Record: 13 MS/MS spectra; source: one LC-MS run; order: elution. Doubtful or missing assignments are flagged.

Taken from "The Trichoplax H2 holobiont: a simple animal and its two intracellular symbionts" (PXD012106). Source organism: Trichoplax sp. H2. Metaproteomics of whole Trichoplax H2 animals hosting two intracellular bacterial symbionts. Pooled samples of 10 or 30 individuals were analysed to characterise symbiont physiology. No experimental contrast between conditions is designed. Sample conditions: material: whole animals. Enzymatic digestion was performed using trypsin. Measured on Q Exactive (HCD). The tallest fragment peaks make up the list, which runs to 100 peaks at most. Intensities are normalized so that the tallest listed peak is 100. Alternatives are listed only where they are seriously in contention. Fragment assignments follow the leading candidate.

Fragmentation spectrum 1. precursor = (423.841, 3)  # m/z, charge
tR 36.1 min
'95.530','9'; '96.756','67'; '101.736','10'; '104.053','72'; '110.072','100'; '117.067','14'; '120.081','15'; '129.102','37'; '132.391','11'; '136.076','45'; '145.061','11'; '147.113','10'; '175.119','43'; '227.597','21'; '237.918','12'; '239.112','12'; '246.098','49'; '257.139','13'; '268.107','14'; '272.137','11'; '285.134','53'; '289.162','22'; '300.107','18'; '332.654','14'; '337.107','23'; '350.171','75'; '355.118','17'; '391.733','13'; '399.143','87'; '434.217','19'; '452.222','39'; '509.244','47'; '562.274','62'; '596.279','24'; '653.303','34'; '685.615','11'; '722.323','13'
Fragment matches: 110.072 (imm(H)) | 399.143 (b3+) | 104.053 (imm(M)) | 509.244 (y4+) | 136.076 (imm(Y)) | 175.119 (y1+) | 452.222 (y3+) | 653.303 (y6+) | 596.279 (y5+) | 289.162 (y2+) | 434.217 (y3-H2O+) | 300.107 (b5-H2O++) | 117.067 (int. SG-CO) | 722.323 (y7-H2O+) | 239.112 (b2+) | 272.137 (y2-NH3+) | 145.061 (int. SG)
Candidate peptides:
1. HTC(cam)MSGSGYNR 99%

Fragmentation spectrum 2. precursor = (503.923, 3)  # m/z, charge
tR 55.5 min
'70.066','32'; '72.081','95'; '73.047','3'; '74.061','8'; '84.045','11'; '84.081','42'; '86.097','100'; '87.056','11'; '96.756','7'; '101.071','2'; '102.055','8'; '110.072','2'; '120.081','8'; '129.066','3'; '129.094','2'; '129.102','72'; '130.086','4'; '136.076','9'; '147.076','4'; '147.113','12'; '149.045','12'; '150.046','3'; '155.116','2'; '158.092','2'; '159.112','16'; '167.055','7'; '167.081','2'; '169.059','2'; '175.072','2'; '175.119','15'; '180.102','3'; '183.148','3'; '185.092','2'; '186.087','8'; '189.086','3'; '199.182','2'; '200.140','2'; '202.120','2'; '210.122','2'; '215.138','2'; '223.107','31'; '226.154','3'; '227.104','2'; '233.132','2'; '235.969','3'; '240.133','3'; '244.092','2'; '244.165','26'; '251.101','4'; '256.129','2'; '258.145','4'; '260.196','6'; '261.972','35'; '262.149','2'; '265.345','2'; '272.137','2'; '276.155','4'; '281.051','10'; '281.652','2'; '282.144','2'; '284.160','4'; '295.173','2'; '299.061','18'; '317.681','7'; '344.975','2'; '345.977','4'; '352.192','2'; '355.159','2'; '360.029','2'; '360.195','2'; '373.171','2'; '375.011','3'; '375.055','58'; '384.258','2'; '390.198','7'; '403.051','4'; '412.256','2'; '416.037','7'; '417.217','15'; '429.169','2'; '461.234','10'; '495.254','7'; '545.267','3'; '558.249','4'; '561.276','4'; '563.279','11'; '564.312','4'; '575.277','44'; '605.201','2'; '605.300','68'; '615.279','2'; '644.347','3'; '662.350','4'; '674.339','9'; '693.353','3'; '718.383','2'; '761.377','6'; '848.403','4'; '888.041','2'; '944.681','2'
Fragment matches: 72.081 (imm(V)) | 129.102 (y1-H2O+) | 575.277 (y5+) | 84.081 (imm(K-NH3)) | 70.066 (imm(P)) | 223.107 (a2+) | 147.113 (y1+) | 563.279 (b5+) | 87.056 (imm(N)) | 84.045 (imm(E-H2O)) | 461.234 (y4+) | 674.339 (y6+) | 136.076 (imm(Y)) | 102.055 (imm(E)) | 74.061 (y1++) | 390.198 (y3+) | 761.377 (y7+) | 258.145 (y2-H2O+) | 276.155 (y2+) | 558.249 (y5-NH3+) | 284.160 (int. PSV) | 130.086 (y1-NH3+) | 848.403 (y8+) | 251.101 (b2+) | 662.350 (b6+) | 644.347 (b6-H2O+) | 545.267 (b5-H2O+) | 429.169 (int. NANE) | 282.144 (b5++) | 412.256 (int. KPSV) | 373.171 (y3-NH3+)
Candidate peptides:
1. SYKPSVSSVNANEK 99%

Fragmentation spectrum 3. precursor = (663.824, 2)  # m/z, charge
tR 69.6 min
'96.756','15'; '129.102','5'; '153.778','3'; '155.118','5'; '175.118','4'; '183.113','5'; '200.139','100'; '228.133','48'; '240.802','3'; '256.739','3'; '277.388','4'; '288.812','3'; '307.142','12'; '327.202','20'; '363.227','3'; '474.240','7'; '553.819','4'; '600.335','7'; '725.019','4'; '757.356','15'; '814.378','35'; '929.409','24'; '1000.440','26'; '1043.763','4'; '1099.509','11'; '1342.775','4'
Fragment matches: 200.139 (a2+) | 228.133 (b2+) | 814.378 (y8+) | 1000.440 (y10+) | 929.409 (y9+) | 327.202 (b3+) | 757.356 (y7+) | 1099.509 (y11+) | 474.240 (y4+) | 175.118 (y1+)
Candidate peptides:
1. NIVADGPADQNGR 99%

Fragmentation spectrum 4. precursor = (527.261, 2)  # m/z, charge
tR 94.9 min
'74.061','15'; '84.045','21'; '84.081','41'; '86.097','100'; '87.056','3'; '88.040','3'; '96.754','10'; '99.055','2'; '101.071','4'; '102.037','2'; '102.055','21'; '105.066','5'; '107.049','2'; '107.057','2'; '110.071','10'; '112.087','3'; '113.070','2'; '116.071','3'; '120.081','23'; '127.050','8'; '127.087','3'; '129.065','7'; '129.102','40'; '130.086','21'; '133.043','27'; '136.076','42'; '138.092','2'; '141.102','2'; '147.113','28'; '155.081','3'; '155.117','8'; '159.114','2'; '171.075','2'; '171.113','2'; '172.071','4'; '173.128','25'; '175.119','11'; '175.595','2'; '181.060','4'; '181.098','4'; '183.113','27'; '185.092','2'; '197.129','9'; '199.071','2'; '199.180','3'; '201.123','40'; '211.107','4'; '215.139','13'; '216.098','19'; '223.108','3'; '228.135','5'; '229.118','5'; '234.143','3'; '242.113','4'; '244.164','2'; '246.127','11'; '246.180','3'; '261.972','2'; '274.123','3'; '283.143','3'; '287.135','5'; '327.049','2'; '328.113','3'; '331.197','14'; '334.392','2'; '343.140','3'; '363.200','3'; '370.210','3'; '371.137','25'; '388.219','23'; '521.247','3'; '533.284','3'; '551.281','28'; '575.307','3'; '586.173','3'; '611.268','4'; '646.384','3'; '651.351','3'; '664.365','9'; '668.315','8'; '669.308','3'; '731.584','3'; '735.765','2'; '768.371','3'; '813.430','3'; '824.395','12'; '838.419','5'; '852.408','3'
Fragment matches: 86.097 (imm(L/I)) | 136.076 (imm(Y)) | 84.081 (imm(K-NH3)) | 201.123 (a2+) | 129.102 (y1-H2O+) | 147.113 (y1+) | 551.281 (y5+) | 133.043 (imm(C(cam))) | 371.137 (b3-H2O+) | 388.219 (y4+) | 130.086 (y1-NH3+) | 84.045 (imm(E-H2O)) | 102.055 (a1+) | 331.197 (y3+) | 824.395 (y7+) | 246.127 (int. C(cam)I-CO) | 664.365 (y6+) | 229.118 (b2+) | 211.107 (b2-H2O+) | 242.113 (int. GPS) | 155.081 (int. GP) | 370.210 (y4-H2O+) | 274.123 (int. C(cam)I) | 234.143 (y2+) | 127.087 (int. GP-CO) | 185.092 (int. PS)
Candidate peptides:
1. EVC(cam)IYGPSK at M+1 90%

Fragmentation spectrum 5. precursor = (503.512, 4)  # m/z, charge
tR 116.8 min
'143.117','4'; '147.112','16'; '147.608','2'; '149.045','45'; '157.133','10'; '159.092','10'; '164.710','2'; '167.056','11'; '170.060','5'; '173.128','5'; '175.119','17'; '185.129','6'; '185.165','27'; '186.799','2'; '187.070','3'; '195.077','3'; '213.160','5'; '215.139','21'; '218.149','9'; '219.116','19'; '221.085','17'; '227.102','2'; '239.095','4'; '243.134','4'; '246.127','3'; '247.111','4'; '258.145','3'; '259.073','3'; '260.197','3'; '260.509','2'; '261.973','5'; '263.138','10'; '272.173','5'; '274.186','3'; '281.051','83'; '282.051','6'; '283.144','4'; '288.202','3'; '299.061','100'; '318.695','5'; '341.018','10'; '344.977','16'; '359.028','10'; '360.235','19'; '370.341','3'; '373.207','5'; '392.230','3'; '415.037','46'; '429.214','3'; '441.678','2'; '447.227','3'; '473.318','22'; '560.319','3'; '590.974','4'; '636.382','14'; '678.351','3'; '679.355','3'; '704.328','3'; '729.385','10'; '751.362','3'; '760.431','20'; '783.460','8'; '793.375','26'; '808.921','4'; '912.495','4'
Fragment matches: 473.318 (y4+) | 215.139 (a2+) | 360.235 (y3+) | 175.119 (y1+) | 636.382 (y5+) | 318.695 (y5++) | 243.134 (b2+) | 912.495 (y7+) | 392.230 (y6++)
Candidate peptides:
1. IEGVNNKNETEFYLGKR 90%

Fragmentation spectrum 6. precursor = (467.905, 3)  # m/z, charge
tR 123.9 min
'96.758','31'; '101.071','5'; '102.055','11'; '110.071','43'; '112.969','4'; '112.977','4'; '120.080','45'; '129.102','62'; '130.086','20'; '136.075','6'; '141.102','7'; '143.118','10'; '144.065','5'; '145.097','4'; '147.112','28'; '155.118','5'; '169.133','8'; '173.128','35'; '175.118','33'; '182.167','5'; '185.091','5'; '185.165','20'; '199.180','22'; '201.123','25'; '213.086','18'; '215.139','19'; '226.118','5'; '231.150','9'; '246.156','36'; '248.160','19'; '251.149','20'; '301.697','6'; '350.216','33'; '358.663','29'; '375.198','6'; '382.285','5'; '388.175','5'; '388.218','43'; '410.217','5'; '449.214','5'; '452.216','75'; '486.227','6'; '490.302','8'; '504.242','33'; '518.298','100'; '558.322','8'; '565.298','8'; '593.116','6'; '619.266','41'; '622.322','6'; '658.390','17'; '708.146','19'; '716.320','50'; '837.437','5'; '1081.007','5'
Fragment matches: 518.298 (b4+) | 716.320 (y6+) | 120.080 (imm(F)) | 619.266 (y5+) | 246.156 (y2+) | 175.118 (y1+) | 504.242 (y4+) | 358.663 (y6++) | 102.055 (imm(E)) | 490.302 (a4+) | 486.227 (y4-H2O+) | 375.198 (y3+)
Candidate peptides:
1. KIEFPAPDEEAR 99%

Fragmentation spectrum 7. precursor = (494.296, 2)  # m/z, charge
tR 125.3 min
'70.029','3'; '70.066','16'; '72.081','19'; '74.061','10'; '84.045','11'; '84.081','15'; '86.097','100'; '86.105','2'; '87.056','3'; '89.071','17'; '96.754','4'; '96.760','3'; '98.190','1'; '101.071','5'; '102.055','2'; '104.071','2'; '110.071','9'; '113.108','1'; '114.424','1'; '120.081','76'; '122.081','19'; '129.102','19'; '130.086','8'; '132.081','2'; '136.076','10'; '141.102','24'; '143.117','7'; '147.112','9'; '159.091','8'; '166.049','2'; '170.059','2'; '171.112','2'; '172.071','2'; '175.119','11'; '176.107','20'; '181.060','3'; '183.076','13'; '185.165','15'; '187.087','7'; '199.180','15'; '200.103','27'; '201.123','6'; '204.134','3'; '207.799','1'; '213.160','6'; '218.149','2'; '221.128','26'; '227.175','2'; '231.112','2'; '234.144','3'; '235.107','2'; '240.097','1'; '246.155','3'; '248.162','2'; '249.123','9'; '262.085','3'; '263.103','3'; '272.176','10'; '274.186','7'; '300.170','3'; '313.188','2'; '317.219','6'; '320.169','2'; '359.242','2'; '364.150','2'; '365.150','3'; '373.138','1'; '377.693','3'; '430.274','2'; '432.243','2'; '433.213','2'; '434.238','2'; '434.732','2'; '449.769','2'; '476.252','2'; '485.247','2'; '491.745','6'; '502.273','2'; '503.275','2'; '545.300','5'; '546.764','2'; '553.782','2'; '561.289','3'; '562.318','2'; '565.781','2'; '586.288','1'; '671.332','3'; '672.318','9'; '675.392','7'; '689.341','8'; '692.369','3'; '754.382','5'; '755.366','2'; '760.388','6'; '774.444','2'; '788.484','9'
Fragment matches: 86.097 (imm(L/I)) | 200.103 (b2+) | 129.102 (y1-H2O+) | 84.081 (imm(K-NH3)) | 183.076 (b2-NH3+) | 84.045 (imm(Q-NH3)) | 788.484 (y7+) | 147.112 (y1+) | 130.086 (y1-NH3+) | 675.392 (y6+) | 101.071 (imm(Q)) | 545.300 (y5-NH3+) | 234.144 (y2+) | 449.769 (y8-H2O++) | 313.188 (b3+) | 562.318 (y5+)
Candidate peptides:
1. AQLLQSLSK 98%
Probably co-isolated: LWQEDLGK, charge 2, m/z 494.76; its peaks: 204.134 (y2+) | 300.170 (b2+) | 317.219 (y3+) | 432.243 (y4+) | 561.289 (y5+) | 689.341 (y6+)

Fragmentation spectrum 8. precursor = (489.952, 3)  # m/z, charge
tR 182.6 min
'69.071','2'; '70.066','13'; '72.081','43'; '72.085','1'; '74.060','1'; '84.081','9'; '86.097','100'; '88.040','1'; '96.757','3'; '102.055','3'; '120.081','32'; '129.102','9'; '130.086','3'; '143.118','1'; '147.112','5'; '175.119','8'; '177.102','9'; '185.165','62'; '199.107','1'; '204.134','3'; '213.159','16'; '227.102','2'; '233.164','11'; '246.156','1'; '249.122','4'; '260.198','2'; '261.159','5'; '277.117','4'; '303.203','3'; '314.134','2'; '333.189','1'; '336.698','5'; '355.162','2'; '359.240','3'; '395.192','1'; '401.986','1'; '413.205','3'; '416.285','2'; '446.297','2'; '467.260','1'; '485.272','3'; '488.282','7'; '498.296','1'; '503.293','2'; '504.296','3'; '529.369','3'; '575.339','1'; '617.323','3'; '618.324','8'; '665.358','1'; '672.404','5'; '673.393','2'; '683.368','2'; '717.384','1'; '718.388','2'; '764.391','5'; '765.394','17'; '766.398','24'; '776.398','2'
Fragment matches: 86.097 (imm(L/I)) | 72.081 (imm(V)) | 70.066 (imm(P)) | 129.102 (y1-H2O+) | 84.081 (imm(K-NH3)) | 336.698 (y6++) | 672.404 (y6+) | 147.112 (y1+) | 130.086 (y1-NH3+) | 485.272 (b4+) | 413.205 (int. PESV) | 102.055 (imm(E)) | 314.134 (int. PES) | 227.102 (int. PE) | 446.297 (y4+) | 260.198 (y2+) | 355.162 (b3-NH3+) | 683.368 (b6+) | 575.339 (y5+) | 665.358 (b6-H2O+) | 333.189 (b6-H2O++) | 74.060 (y1++) | 199.107 (int. PT) | 467.260 (b4-H2O+)
Candidate peptides:
1. NEKLPTLPESVLK 99%
Probably co-isolated: VIFEELAR, charge 2, m/z 488.78; its peaks: 175.119 (y1+) | 213.159 (b2+) | 246.156 (y2+) | 359.240 (y3+) | 488.282 (y4+) | 617.323 (y5+) | 764.391 (y6+)

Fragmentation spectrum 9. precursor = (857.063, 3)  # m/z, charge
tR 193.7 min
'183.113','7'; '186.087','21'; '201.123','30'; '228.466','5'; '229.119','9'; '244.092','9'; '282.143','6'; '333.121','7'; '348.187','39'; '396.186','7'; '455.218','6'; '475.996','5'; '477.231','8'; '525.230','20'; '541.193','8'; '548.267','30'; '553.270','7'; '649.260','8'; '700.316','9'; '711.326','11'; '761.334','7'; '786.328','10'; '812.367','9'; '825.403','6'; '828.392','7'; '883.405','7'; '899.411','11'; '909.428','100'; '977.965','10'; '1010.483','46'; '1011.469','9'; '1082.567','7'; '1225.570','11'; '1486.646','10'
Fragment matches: 909.428 (y9+) | 1010.483 (y10+) | 348.187 (y4+) | 201.123 (a2+) | 548.267 (y6+) | 186.087 (int. AN) | 525.230 (b5-H2O+) | 711.326 (y7+) | 899.411 (b9+) | 1225.570 (y12+) | 1486.646 (y15+) | 786.328 (b8+) | 229.119 (b2+) | 812.367 (y8+) | 244.092 (int. NE) | 477.231 (y5+) | 333.121 (int. AGGM(ox)) | 396.186 (b4-H2O+) | 282.143 (b3-H2O+) | 455.218 (y9++)
Candidate peptides:
1. EVANEGDALIAGGM(ox)SQTPTYAEGGSK 90%

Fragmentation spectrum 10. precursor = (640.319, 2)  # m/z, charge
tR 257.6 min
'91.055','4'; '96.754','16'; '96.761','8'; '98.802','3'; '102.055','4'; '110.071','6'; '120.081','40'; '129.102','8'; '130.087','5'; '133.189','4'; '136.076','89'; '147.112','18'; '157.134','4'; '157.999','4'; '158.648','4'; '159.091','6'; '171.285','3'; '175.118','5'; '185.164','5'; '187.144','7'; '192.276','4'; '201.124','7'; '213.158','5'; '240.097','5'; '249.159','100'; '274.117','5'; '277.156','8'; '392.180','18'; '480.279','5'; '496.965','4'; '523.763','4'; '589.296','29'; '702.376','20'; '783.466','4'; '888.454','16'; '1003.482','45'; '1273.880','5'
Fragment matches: 249.159 (a2+) | 136.076 (imm(Y)) | 1003.482 (y8+) | 589.296 (y5+) | 702.376 (y6+) | 392.180 (b3+) | 888.454 (y7+) | 277.156 (b2+) | 159.091 (imm(W)) | 102.055 (imm(E))
Candidate peptides:
1. YIDWIGREDL 90%

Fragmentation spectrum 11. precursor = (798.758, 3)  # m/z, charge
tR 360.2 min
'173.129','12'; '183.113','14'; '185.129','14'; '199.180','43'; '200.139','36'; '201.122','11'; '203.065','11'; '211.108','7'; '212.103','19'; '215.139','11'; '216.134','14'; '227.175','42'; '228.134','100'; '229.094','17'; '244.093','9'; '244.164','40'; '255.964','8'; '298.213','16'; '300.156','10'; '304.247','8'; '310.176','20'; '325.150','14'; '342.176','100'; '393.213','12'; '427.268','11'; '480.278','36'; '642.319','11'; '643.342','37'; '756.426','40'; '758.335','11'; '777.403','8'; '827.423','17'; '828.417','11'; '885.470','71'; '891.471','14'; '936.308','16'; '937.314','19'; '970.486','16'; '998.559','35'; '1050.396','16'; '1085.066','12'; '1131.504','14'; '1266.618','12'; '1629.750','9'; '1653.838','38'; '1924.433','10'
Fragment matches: 342.176 (b3+) | 228.134 (b2+) | 885.470 (y7+) | 199.180 (int. LL-CO) | 227.175 (int. LL) | 756.426 (y6+) | 1653.838 (y14+) | 643.342 (y5+) | 480.278 (y4+) | 200.139 (a2+) | 998.559 (y8+) | 310.176 (y2+) | 229.094 (int. NN) | 827.423 (y14++) | 970.486 (y17++) | 216.134 (int. SK) | 185.129 (int. LA) | 891.471 (y15++) | 325.150 (b3-NH3+) | 642.319 (b12++) | 244.093 (int. NE) | 211.108 (b2-NH3+)
Candidate peptides:
1. INNLASKPSNEDLLEIYGLYK 99%

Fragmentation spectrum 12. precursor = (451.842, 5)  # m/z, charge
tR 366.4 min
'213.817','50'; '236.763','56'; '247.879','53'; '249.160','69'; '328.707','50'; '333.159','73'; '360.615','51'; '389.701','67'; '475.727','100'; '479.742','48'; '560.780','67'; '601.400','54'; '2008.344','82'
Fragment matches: 333.159 (b6++) | 389.701 (b7++) | 560.780 (b10++) | 601.400 (y5+)
Candidate peptides:
1. IGHGYHLVQDEELYNVIKK 60%

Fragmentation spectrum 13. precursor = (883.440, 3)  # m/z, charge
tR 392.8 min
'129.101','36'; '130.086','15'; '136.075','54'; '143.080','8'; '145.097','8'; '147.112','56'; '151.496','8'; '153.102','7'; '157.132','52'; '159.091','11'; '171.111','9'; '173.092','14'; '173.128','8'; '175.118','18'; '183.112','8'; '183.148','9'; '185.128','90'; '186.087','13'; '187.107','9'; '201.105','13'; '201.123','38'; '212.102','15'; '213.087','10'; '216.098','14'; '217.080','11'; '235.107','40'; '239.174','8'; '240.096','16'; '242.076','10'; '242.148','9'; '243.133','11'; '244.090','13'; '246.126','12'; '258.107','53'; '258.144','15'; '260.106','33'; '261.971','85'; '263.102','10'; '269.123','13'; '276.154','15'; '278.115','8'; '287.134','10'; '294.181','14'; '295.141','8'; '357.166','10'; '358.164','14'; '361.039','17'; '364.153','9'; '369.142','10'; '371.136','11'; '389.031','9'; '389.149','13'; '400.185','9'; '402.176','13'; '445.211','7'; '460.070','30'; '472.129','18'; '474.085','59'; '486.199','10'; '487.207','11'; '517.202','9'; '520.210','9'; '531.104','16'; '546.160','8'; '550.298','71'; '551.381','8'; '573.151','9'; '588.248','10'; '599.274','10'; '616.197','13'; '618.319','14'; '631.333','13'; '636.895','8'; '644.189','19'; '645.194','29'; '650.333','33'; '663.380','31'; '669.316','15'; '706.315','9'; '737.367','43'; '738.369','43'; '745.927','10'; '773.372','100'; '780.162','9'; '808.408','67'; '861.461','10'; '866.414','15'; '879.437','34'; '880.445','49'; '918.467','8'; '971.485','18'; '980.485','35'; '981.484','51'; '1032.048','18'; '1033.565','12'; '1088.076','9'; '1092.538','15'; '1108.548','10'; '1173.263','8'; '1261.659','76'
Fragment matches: 1261.659 (y11+) | 550.298 (y5+) | 147.112 (y1+) | 981.484 (y17++) | 129.101 (y1-H2O+) | 663.380 (y6+) | 130.086 (y1-NH3+) | 669.316 (b7-H2O+) | 294.181 (y2+) | 269.123 (b3-H2O+) | 186.087 (b2+) | 631.333 (y11++) | 1033.565 (y9+) | 287.134 (b3+)
Candidate peptides:
1. ANTAETVAC(cam)LQDLPMQELLGAQFK 90%